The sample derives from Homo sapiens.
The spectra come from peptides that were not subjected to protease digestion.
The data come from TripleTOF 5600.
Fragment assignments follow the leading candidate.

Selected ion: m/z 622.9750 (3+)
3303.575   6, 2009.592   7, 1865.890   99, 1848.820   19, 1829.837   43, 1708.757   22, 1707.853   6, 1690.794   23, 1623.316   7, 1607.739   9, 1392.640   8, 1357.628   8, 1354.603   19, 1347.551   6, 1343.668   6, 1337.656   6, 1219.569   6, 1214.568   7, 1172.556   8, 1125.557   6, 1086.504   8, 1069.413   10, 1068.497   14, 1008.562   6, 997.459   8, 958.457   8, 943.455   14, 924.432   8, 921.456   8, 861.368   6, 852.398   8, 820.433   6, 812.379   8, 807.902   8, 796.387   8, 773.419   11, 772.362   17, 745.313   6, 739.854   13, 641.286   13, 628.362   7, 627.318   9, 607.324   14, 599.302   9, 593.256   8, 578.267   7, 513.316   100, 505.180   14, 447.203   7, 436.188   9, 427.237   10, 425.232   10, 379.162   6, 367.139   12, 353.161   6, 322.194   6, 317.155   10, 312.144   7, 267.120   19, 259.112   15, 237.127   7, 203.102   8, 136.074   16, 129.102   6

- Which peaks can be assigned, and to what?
  513.316 is y4, 1354.603 is b11, 943.455 is y7, 367.139 is b3, 1607.739 is b13, 1172.556 is y9, 924.432 is b8, 852.398 is b14-NH3++, 807.902 is y13++, 796.387 is b7, 578.267 is y9-NH3++

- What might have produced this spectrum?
  DHNSKITQWEDPRLQ
Probability: 99%

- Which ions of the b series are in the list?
  b3, b7, b8, b11 and b13.

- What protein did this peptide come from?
  E3 ubiquitin-protein ligase NEDD4-like (NEDD4L, Q96PU5), residues 568 to 582.

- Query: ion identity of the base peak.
  Peak at m/z 513.316, assigned y4: the last 4 residues (PRLQ), charge 1+.